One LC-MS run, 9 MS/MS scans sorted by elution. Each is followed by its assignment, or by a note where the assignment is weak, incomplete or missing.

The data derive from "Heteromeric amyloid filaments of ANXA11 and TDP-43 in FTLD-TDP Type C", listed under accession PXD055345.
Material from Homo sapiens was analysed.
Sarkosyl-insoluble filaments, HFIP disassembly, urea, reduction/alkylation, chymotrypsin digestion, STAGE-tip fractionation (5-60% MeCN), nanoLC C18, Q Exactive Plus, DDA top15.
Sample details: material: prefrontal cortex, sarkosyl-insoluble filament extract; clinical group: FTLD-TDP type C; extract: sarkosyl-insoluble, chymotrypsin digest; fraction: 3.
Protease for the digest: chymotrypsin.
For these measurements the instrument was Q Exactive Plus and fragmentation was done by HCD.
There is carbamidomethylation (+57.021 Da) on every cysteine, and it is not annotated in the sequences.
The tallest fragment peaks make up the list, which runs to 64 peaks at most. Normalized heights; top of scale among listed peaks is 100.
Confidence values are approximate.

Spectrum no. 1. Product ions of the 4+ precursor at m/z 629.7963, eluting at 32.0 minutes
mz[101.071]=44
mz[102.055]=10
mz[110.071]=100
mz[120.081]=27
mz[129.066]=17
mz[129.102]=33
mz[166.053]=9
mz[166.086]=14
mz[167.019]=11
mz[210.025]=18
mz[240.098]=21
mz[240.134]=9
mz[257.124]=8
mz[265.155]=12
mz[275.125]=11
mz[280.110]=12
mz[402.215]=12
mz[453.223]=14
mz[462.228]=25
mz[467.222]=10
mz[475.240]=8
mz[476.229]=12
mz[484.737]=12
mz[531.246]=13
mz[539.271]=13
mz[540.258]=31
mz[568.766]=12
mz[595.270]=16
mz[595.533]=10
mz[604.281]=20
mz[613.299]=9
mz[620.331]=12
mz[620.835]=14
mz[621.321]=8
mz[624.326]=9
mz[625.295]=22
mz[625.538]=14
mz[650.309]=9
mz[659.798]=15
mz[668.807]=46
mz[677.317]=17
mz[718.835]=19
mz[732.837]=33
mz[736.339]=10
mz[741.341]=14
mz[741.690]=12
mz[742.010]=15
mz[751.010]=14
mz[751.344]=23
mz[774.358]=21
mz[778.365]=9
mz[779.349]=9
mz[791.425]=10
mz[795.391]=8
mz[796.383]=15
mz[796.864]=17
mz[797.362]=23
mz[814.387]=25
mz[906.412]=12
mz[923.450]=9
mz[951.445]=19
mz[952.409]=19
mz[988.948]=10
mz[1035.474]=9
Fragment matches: [(166.086, "y1+"), (265.155, "y2+"), (402.215, "y3+"), (539.271, "y4+"), (795.391, "y6+"), (923.450, "y7+"), (462.228, "y7++"), (718.835, "y12++"), (814.387, "b7+"), (951.445, "b8+"), (476.229, "b8++"), (540.258, "b9++"), (568.766, "b10++"), (604.281, "b11++"), (668.807, "b12++"), (732.837, "b13++"), (796.864, "b14++"), (988.948, "b17++"), (751.010, "b19+++"), (650.309, "y5-NH3+"), (778.365, "y6-NH3+"), (906.412, "y7-NH3+"), (774.358, "y13-NH3++"), (796.383, "b7-H2O+"), (797.362, "b7-NH3+"), (467.222, "b8-H2O++"), (531.246, "b9-H2O++"), (659.798, "b12-H2O++"), (102.055, "a1+"), (625.295, "precursor-NH3++++"), (129.066, "internal-GA"), (257.124, "internal-QQ"), (275.125, "internal-HH"), (101.071, "immonium Q"), (110.071, "immonium H"), (120.081, "immonium F"), (751.344, "b19+++ M+1")]
What it could be:
1. ENVRMPSHQGAEQQQQQHHVF via the M+1 peak, secure

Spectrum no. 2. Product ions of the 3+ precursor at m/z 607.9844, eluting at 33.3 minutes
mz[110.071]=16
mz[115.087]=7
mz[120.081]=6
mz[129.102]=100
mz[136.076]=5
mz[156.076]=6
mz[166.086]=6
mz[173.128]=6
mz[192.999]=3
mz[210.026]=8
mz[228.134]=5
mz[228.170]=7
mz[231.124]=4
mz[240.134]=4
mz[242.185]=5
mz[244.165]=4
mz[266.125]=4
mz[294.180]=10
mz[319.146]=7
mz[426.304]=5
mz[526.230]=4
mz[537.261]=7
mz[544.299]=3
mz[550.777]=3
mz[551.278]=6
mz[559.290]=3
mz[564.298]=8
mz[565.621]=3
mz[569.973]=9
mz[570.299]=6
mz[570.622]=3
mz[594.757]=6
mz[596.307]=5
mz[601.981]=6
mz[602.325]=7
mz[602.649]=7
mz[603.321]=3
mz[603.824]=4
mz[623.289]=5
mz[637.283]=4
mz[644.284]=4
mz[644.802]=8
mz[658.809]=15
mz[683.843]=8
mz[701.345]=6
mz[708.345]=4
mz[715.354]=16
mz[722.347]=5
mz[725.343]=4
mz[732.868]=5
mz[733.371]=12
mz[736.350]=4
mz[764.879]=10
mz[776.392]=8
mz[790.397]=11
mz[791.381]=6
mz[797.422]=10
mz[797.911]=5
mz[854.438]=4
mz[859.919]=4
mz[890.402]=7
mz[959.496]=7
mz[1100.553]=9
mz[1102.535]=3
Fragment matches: [(166.086, "y1+"), (294.180, "y2+"), (596.307, "y11++"), (722.347, "y13++"), (242.185, "b2+"), (537.261, "b9++"), (623.289, "b11++"), (658.809, "b12++"), (715.354, "b13++"), (764.879, "b14++"), (559.290, "y10-NH3++"), (601.981, "precursor-H2O+++"), (110.071, "immonium H"), (120.081, "immonium F")]
What it could be:
1. LKHHDGRNN[Deamidated]GDAIVKF, favoured
2. LKHHDGRN[Deamidated]NGDAIVKF, outside chance

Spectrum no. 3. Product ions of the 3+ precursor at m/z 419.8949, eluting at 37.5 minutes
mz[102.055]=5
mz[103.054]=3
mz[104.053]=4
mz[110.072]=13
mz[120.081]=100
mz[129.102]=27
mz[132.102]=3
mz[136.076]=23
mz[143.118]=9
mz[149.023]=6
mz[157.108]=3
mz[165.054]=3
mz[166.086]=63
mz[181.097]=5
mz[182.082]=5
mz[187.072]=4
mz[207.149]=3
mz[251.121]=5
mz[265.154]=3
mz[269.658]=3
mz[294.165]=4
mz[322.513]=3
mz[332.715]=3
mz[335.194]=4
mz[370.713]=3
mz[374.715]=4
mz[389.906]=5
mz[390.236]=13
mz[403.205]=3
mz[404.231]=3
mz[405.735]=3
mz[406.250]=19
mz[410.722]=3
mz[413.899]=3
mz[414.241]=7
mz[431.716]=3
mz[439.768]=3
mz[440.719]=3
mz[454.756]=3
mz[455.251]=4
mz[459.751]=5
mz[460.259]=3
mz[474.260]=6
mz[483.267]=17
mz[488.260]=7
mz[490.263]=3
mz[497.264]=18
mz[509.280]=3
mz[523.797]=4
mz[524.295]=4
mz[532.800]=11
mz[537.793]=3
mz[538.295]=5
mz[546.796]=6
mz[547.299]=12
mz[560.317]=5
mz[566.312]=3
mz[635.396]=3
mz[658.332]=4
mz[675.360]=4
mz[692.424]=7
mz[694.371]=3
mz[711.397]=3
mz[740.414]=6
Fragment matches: [(166.086, "y1+"), (265.154, "y2+"), (294.165, "b2+"), (566.312, "b5+"), (694.371, "b7+"), (404.231, "b8++"), (497.264, "b10++"), (546.796, "b11++"), (488.260, "b10-H2O++"), (537.793, "b11-H2O++"), (187.072, "internal-GE"), (102.055, "immonium E"), (110.072, "immonium H"), (120.081, "immonium F")]
What it could be:
1. RHGSKAGIGEVF, secure

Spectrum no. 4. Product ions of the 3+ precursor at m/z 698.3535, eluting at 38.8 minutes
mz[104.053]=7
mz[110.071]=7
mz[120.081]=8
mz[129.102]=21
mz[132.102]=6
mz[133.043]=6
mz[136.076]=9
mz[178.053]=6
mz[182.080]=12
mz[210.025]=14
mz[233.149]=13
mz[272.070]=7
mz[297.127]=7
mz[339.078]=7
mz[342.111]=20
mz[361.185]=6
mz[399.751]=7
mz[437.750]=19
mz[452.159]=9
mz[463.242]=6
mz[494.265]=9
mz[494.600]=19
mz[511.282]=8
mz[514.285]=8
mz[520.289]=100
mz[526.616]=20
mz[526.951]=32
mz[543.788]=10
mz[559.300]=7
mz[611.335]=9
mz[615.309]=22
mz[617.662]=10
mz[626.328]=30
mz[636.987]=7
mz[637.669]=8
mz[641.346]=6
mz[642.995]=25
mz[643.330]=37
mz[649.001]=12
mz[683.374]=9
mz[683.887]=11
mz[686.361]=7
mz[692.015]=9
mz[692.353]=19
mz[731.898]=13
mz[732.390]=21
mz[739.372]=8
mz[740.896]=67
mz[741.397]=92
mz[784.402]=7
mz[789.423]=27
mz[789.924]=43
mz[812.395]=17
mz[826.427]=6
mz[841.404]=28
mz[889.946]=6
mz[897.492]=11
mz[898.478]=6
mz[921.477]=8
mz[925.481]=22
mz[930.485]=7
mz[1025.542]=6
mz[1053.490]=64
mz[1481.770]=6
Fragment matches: [(297.127, "y2+"), (784.402, "y7+"), (520.289, "y9++"), (626.328, "y11++"), (739.372, "y13++"), (615.309, "b5+"), (841.404, "b7+"), (1053.490, "b9+"), (511.282, "y9-H2O++"), (889.946, "b16-NH3++"), (692.015, "precursor-H2O+++"), (692.353, "precursor-NH3+++"), (104.053, "immonium M"), (120.081, "immonium F")]
What it could be:
1. IRESEPEPDVRKSKGSMF via the M+1 peak, probable

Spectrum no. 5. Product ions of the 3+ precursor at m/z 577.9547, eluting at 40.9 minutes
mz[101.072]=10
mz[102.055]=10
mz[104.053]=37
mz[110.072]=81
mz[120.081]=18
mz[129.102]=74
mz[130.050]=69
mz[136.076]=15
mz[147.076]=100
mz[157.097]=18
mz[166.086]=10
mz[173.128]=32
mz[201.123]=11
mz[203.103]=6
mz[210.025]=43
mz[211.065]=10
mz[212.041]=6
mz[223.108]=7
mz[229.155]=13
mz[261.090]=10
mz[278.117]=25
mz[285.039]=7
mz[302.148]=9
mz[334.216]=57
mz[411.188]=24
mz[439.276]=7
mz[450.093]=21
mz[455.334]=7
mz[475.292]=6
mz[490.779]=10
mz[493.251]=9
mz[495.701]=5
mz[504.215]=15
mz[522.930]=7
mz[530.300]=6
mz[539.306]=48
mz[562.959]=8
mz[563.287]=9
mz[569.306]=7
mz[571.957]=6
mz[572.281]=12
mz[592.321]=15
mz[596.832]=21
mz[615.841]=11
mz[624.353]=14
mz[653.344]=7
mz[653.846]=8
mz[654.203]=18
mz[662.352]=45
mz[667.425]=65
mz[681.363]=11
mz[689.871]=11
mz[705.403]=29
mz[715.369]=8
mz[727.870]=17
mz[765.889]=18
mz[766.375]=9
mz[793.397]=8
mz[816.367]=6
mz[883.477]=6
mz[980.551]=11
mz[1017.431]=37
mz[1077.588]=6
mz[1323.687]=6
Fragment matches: [(147.076, "y1+"), (278.117, "y2+"), (129.102, "b2++"), (455.334, "b4+"), (596.832, "b10++"), (1323.687, "b11+"), (662.352, "b11++"), (727.870, "b12++"), (793.397, "b13++"), (130.050, "y1-NH3+"), (261.090, "y2-NH3+"), (653.344, "b11-H2O++"), (572.281, "precursor-NH3+++"), (101.072, "immonium Q"), (102.055, "immonium E"), (104.053, "immonium M"), (136.076, "immonium Y"), (653.846, "b11-H2O++ M+1")]
What it could be:
1. KKVVKETSYEMMMQ, probable

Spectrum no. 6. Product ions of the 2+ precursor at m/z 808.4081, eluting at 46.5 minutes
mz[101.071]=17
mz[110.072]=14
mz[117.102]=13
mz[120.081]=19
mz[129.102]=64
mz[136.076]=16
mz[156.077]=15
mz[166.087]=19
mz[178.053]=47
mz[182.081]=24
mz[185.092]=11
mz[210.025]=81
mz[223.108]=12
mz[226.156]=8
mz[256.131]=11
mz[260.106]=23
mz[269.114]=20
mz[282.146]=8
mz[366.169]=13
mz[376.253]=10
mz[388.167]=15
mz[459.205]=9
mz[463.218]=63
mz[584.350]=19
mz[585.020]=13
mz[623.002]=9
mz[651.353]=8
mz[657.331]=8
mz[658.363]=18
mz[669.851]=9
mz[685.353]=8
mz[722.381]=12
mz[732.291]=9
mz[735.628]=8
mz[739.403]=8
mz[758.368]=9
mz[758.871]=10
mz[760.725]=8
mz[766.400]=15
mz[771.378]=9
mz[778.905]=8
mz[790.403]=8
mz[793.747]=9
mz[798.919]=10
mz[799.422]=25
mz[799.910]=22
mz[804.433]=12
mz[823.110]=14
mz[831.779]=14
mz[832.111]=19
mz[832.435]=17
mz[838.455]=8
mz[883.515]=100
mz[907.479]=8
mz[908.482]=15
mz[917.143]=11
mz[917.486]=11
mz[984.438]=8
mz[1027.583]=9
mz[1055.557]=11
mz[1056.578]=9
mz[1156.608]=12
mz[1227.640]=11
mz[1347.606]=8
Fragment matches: [(658.363, "y5+"), (883.515, "y7+"), (1055.557, "y9+"), (1156.608, "y10+"), (1227.640, "y11+"), (758.368, "y13++"), (260.106, "b2+"), (388.167, "b3+"), (459.205, "b4+"), (732.291, "b7+"), (669.851, "y12-NH3++"), (101.071, "immonium Q"), (758.871, "y13++ M+1")]
What it could be:
1. VCQATGDPKPRVTW via the M+1 peak, secure

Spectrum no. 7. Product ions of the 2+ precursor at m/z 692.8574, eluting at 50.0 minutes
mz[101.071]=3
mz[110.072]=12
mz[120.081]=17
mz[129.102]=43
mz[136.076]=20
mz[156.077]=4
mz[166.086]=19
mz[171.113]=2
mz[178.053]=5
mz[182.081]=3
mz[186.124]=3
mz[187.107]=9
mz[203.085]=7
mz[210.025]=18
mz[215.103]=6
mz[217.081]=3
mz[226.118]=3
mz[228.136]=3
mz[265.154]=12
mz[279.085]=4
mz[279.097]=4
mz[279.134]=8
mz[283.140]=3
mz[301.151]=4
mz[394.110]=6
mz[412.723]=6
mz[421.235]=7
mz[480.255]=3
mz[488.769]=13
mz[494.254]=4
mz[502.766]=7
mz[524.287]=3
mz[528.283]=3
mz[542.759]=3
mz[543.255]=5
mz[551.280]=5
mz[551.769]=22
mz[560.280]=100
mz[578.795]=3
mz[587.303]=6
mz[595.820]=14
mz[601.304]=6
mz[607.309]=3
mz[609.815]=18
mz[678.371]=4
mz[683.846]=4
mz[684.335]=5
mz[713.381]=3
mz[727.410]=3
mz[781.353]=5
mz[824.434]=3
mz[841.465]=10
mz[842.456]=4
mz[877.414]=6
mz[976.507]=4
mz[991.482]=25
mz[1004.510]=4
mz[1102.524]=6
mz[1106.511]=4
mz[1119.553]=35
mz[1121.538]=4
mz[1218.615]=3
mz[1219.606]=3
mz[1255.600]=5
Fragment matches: [(166.086, "y1+"), (265.154, "y2+"), (1255.600, "y10+"), (727.410, "b6+"), (841.465, "b7+"), (421.235, "b7++"), (1004.510, "b8+"), (502.766, "b8++"), (1119.553, "b9+"), (560.280, "b9++"), (1218.615, "b10+"), (609.815, "b10++"), (226.118, "b2-NH3+"), (824.434, "b7-NH3+"), (412.723, "b7-NH3++"), (494.254, "b8-NH3++"), (1102.524, "b9-NH3+"), (551.280, "b9-H2O++"), (551.769, "b9-NH3++"), (601.304, "b10-NH3++"), (683.846, "precursor-NH3++"), (187.107, "internal-DV-CO"), (215.103, "internal-DV"), (279.097, "internal-YD"), (120.081, "immonium F"), (136.076, "immonium Y")]
What it could be:
1. KNLRNTNYDVF via the M+1 peak, secure

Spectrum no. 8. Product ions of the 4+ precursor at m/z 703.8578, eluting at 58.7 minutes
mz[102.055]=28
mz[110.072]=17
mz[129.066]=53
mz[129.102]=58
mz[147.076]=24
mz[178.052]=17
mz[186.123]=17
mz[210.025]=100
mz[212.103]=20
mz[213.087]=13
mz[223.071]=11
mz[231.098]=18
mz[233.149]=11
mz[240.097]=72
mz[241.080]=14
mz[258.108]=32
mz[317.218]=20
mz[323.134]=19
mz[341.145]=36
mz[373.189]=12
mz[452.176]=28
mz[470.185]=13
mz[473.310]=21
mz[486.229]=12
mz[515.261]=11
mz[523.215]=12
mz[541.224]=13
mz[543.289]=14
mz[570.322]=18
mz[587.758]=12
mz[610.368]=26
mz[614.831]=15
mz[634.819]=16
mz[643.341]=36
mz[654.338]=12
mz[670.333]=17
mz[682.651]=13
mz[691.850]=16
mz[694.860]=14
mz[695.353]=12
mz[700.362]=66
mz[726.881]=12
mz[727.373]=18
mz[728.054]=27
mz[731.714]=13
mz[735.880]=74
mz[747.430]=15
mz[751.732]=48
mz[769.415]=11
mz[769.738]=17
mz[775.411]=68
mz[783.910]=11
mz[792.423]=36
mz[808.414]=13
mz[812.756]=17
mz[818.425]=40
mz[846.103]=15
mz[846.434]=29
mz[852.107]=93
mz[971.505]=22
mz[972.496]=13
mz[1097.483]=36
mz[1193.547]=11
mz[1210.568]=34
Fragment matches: [(317.218, "y3+"), (473.310, "y5+"), (610.368, "y6+"), (747.430, "y7+"), (614.831, "y12++"), (643.341, "y13++"), (700.362, "y14++"), (735.880, "y15++"), (792.423, "y16++"), (728.054, "y21+++"), (751.732, "y22+++"), (775.411, "y23+++"), (818.425, "y24+++"), (852.107, "y25+++"), (258.108, "b2+"), (691.850, "y14-NH3++"), (726.881, "y15-H2O++"), (727.373, "y15-NH3++"), (783.910, "y16-NH3++"), (240.097, "b2-H2O+"), (241.080, "b2-NH3+"), (341.145, "b3-H2O+"), (470.185, "b4-H2O+"), (541.224, "b5-H2O+"), (1097.483, "b10-H2O+"), (1210.568, "b11-H2O+"), (102.055, "a1+"), (186.123, "internal-GK"), (213.087, "internal-TE-H2O"), (231.098, "internal-TE"), (486.229, "internal-AREE"), (110.072, "immonium H")]
What it could be:
1. EQTEAAAREEILANGGSLSHHHGVGKL via the M+1 peak, secure

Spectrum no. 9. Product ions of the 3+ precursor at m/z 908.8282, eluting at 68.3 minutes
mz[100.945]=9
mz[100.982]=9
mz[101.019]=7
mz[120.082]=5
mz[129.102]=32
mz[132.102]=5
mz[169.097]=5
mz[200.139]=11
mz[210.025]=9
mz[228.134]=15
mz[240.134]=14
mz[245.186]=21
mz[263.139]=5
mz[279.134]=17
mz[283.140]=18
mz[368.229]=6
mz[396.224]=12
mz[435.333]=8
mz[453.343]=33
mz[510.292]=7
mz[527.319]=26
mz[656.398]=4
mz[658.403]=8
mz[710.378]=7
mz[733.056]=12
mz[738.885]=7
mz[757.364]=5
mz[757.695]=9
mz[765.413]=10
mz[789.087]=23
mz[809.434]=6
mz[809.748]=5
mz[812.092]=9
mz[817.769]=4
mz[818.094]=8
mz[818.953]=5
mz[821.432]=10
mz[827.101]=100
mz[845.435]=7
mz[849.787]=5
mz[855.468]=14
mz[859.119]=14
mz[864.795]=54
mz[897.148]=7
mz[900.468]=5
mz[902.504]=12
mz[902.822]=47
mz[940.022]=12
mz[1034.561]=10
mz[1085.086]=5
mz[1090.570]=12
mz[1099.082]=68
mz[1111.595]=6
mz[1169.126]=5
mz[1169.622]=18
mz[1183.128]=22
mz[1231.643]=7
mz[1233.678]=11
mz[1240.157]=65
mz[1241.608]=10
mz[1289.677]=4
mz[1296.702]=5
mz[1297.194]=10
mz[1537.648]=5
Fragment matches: [(132.102, "y1+"), (245.186, "y2+"), (527.319, "y5+"), (818.953, "y15++"), (940.022, "y17++"), (1169.622, "y21++"), (1233.678, "y22++"), (845.435, "b7+"), (1034.561, "b18++"), (1099.082, "b19++"), (1183.128, "b21++"), (1240.157, "b22++"), (1296.702, "b23++"), (510.292, "y5-NH3+"), (1289.677, "y23-NH3++"), (240.134, "b2-H2O+"), (368.229, "b3-H2O+"), (228.134, "b4-H2O++"), (1090.570, "b19-NH3++"), (1231.643, "b22-NH3++"), (902.822, "precursor-NH3+++"), (169.097, "internal-PA"), (283.140, "internal-PAN"), (396.224, "internal-PANL"), (1297.194, "b23++ M+1")]
What it could be:
1. KEKSEKDLEQRRAAGEVLEPANLL via the M+1 peak, probable